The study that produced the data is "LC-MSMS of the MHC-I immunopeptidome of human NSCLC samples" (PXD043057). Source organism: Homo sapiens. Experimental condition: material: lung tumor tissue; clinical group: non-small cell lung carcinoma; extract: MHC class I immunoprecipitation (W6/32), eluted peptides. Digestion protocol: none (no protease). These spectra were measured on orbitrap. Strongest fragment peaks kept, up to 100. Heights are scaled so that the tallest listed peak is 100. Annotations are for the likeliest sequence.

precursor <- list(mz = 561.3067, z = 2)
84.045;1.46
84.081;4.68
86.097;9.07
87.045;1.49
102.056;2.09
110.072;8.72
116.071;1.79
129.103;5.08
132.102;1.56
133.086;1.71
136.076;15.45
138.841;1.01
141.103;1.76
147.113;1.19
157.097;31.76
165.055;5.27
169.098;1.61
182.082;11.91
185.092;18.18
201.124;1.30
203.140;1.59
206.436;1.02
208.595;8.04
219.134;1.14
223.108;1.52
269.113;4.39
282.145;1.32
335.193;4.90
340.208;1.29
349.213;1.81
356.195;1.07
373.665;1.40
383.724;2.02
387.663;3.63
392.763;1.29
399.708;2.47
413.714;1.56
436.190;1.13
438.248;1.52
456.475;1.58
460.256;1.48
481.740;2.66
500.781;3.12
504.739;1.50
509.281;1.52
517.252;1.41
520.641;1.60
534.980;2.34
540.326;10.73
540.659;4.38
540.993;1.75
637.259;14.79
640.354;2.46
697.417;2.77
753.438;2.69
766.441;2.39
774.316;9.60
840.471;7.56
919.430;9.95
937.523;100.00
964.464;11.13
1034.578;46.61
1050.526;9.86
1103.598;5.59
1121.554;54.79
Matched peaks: Q-NH3 immonium at 84.045, L/I immonium at 86.097, H immonium at 110.072, y1+ at 132.102, a2+ at 157.097, b2+ at 185.092, y2-H2O+ at 201.124, y2+ at 219.134, b3+ at 282.145, y3+ at 356.195, y8-H2O++ at 460.256, y9-NH3++ at 509.281, y5+ at 640.354, y6+ at 753.438, y7+ at 840.471, y8+ at 937.523, y9+ at 1034.578
Assignment: SPPSLQRHSL (confident)
Modified residues: none
Monoisotopic mass: 1120.5989 Da
Precursor mass error: -0.1 ppm
Bonds covered: 8 of 9